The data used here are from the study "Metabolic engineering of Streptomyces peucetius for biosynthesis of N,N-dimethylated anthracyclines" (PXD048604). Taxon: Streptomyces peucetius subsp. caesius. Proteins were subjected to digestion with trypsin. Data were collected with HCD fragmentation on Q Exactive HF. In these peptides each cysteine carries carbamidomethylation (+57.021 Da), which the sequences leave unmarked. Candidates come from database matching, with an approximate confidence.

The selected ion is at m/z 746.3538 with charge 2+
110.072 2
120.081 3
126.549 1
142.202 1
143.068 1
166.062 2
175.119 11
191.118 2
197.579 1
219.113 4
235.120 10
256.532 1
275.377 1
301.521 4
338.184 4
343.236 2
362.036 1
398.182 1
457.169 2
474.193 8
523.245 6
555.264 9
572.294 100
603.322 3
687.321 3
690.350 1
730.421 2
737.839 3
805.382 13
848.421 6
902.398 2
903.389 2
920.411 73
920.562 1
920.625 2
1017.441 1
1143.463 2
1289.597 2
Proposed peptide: FAIDRSDDPHYR [confident]
Precursor mass error: +1.9 ppm; Intensity explained: 88%; Backbone bonds with an ion: 8 of 11; Neutral mass: 1490.693 Da
Annotation:
110.072 2 Imm-H
120.081 3 Imm-F
126.549 1 unassigned
142.202 1 unassigned
143.068 1 unassigned
166.062 2 unassigned
175.119 11 y1
191.118 2 a2
197.579 1 unassigned
219.113 4 b2
235.120 10 int. PH
256.532 1 unassigned
275.377 1 unassigned
301.521 4 unassigned
338.184 4 y2
343.236 2 unassigned
362.036 1 unassigned
398.182 1 int. PHY
457.169 2 unassigned
474.193 8 int. DRSD
523.245 6 y8(2+)
555.264 9 y4-NH3
572.294 100 y4
603.322 3 b5
687.321 3 y5
690.350 1 b6
730.421 2 unassigned
737.839 3 p-NH3(2+)
805.382 13 b7
848.421 6 unassigned
902.398 2 b8-H2O
903.389 2 b8-NH3
920.411 73 b8
920.562 1 unassigned
920.625 2 unassigned
1017.441 1 unassigned
1143.463 2 unassigned
1289.597 2 unassigned